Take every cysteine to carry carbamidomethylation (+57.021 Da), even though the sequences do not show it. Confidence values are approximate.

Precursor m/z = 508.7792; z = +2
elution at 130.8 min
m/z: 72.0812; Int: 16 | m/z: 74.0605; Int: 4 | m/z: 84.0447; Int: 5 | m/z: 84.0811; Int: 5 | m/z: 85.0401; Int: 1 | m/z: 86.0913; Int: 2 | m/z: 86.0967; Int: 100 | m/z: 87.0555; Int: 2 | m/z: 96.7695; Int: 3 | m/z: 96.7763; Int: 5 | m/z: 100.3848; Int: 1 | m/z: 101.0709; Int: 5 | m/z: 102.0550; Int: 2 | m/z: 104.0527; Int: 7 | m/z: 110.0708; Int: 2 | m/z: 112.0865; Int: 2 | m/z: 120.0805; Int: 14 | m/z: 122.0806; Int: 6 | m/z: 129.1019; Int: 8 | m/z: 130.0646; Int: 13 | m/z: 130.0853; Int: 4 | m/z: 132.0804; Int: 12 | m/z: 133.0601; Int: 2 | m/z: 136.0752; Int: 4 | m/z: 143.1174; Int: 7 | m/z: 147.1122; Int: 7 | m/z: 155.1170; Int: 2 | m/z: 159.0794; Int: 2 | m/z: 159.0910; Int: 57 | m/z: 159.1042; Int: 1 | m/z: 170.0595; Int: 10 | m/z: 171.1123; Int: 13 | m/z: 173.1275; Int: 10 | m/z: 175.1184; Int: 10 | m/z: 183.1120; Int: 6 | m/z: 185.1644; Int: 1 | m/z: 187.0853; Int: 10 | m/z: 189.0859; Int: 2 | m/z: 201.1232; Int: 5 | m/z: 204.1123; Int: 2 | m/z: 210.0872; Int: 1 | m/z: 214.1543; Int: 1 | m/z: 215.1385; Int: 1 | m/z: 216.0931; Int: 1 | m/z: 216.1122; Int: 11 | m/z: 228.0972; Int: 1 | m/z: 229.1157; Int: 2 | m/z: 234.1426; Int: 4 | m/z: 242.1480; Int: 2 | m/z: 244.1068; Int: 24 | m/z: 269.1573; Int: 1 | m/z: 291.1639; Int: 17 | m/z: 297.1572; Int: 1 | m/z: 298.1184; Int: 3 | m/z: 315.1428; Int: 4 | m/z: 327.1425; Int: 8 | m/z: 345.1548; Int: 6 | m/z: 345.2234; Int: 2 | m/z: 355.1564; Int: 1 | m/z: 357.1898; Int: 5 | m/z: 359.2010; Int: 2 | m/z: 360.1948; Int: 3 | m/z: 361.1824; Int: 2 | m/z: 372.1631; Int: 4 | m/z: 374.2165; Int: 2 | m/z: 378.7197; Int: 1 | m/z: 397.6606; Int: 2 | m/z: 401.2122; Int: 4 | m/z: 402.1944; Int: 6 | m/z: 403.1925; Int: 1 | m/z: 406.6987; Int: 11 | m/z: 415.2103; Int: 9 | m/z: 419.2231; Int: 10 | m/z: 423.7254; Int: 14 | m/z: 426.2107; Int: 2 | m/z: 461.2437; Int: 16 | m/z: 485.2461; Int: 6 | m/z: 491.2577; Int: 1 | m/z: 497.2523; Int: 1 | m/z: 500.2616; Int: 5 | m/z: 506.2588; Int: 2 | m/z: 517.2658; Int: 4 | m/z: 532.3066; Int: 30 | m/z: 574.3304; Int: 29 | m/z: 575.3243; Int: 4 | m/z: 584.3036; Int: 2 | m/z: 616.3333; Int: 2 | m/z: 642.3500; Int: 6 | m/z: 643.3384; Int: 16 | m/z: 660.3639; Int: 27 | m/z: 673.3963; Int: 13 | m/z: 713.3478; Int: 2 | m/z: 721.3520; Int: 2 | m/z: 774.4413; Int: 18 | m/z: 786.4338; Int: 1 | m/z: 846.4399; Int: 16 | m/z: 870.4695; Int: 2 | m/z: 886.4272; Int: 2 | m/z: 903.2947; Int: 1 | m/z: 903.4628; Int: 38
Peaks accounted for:
86.0967: Imm-L/I
159.0910: Imm-W
903.4628: y8
532.3066: y5
660.3639: y6
291.1639: y3
846.4399: y7
643.3384: y6-17
423.7254: y7(2+)
171.1123: b2
419.2231: y4
415.2103: y7-17(2+)
129.1019: y1-18
147.1122: y1
143.1174: a2
402.1944: y4-17
485.2461: b4
642.3500: y6-18
357.1898: b3
84.0447: Imm-Q-17
101.0709: Imm-Q
84.0811: Imm-K-17
500.2616: parent-17(2+)
315.1428: WQ internal
401.2122: y4-18
130.0853: y1-17
372.1631: GWQ internal
234.1426: y2
242.1480: QL internal
886.4272: y8-17
214.1543: QL-28 internal
Best hit: LGWQLQGSK
Chance of being right: 99%
Calculated mass: 1015.5451 Da | Mass error: -1.2 ppm | Share of listed intensity explained: 55% | Bonds covered: 8 of 8 | Precursor neutral mass: 1015.544 Da | Order not shown by the fragments: none
Apparently also in the isolation window: GWTVITANR/2 at m/z 509.28, with y1 175.1184, b2 244.1068, b3 345.1548, y3 360.1948, y4 461.2437, y5 574.3304, y6 673.3963, y7 774.4413

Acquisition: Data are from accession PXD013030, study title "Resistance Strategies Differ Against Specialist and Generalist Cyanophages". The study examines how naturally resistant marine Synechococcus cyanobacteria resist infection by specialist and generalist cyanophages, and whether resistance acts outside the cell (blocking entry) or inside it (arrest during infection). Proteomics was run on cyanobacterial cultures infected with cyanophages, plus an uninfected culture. The sample: organism: Synechococcus; treatment: cyanophage infection. Protease: trypsin. The instrument in this experiment was Q Exactive; ions were fragmented by HCD.